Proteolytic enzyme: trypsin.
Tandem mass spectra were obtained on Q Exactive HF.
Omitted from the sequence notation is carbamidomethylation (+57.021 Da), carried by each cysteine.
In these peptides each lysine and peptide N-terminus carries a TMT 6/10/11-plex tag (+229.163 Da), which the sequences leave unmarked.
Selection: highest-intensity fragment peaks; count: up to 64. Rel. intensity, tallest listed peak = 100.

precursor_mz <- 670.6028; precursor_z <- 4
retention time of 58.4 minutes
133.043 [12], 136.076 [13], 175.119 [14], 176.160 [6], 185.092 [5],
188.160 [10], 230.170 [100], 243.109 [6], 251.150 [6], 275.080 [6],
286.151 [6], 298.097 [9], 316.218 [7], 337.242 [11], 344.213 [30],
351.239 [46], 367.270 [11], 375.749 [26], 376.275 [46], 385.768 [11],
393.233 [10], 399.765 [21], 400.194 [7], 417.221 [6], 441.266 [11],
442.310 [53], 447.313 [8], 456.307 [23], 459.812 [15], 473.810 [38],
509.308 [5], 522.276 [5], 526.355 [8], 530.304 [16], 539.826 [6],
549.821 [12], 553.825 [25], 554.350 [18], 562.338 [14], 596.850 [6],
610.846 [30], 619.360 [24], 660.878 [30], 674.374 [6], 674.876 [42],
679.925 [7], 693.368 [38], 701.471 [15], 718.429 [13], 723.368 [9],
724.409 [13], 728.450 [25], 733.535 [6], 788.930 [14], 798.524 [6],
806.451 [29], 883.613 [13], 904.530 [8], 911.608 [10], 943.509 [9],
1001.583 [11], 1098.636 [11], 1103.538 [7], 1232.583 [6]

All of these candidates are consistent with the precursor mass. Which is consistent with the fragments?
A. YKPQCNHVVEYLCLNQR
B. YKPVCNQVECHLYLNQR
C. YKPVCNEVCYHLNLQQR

Answer: B, YKPVCNQVECHLYLNQR.

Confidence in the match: confident
Peak assignments: 175.12 = y1, 417.22 = y3, 530.30 = y4, 693.37 = y5, 806.45 = y6, 943.51 = y7, 1103.54 = y8, 1232.58 = y9, 393.23 = b1, 375.75 = b2^2+, 473.81 = b4^2+, 553.83 = b5^2+, 610.85 = b6^2+, 674.88 = b7^2+, 724.41 = b8^2+, 788.93 = b9^2+, 286.15 = y2-NH3, 400.19 = y3-NH3, 133.04 = imm(C(cam)), 136.08 = imm(Y), 230.17 = whole tag